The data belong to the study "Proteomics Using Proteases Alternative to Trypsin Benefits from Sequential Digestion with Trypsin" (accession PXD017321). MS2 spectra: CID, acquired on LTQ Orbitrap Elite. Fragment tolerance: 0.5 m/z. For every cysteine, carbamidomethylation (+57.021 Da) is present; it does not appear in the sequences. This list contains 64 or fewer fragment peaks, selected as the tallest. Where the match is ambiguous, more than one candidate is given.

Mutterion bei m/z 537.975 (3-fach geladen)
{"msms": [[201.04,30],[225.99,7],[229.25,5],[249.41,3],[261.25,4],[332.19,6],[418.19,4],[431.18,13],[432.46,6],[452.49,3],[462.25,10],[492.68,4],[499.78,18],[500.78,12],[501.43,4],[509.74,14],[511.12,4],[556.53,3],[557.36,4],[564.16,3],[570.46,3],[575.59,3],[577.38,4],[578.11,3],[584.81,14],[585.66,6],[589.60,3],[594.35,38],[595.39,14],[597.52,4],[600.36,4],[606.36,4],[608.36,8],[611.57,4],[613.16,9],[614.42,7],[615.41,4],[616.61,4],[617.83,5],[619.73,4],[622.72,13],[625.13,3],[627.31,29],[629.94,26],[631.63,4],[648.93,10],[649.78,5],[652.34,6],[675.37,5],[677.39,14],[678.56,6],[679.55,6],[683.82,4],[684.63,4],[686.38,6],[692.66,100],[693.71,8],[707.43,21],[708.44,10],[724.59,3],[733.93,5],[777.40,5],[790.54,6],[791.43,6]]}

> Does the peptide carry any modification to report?
None.

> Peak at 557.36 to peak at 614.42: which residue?
The interval measures 57.06 and matches glycine (G), residue mass 57.02.

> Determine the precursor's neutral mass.
A neutral mass of 1610.903 Da follows from (m/z − 1.00728) × 3.

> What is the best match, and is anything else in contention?
1. DLSKLGYKLYVANK, 0.99

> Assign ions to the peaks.
201.04 a2, 229.25 b2, 261.25 y2, 332.19 y3, 431.18 y4, 462.25 y12^3, 499.78 y8^2 or y13^3, 509.74 b9^2, 557.36 b5, 584.81 y10^2, 594.35 y5, 595.39 y5 M+1, 614.42 b6, 648.93 y11^2, 692.66 y12^2, 707.43 y6, 708.44 y6 M+1, 777.40 b7

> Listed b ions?
b2, b5, b6, b7 and b9.

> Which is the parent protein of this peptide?
Carbamoyl phosphate synthase arginine-specific large chain, mitochondrial (arg4, O94313), residues 1038 to 1051.

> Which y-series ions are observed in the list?
y2, y3, y4, y5, y6, y10, y11 and y12.

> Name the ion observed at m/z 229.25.
m/z 229.25: b2, the first 2 residues (DL), charge 1+.